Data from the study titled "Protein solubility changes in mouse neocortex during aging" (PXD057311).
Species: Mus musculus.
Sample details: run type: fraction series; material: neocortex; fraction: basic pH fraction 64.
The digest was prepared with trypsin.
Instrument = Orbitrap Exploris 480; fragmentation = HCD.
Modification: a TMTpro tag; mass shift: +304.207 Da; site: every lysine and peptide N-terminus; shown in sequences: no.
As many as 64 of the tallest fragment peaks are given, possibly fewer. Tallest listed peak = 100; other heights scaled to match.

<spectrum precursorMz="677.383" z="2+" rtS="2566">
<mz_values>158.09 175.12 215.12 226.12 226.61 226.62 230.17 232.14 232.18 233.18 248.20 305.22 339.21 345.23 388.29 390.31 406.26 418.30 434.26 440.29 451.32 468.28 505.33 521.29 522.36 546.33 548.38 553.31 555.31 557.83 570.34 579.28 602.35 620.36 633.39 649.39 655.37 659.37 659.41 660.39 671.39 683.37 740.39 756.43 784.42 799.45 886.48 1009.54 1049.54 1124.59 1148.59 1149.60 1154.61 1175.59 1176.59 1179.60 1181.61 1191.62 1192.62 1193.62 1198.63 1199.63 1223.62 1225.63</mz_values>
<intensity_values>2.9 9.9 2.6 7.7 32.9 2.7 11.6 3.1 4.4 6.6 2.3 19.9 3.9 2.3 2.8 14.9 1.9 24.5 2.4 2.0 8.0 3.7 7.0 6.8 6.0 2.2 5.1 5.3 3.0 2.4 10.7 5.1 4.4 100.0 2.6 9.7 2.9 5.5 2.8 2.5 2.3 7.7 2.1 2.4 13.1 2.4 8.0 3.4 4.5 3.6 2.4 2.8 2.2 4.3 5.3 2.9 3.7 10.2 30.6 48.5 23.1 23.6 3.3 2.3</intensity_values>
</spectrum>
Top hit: YSQTPQIGR
Probability: 0.90
Modifications: only the fixed ones
Elemental formula: C53[13C]7H97N15[15N]2O18
Theoretical neutral mass: 1352.7373 Da
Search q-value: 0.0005
Protein's organism: Mus musculus
Residues whose order the peaks leave open: P5-Q6
Annotation: 158.09 is y1-NH3, 175.12 is y1, 215.12 is y2-NH3, 232.14 is y2, 305.22 is tag ion, 345.23 is y3, 440.29 is a1, 468.28 is b1, 553.31 is y5-NH3, 555.31 is b2, 570.34 is y5, 655.37 is a3, 671.39 is y6, 683.37 is b3, 756.43 is a4, 784.42 is b4, 799.45 is y7, 886.48 is y8, 1009.54 is b6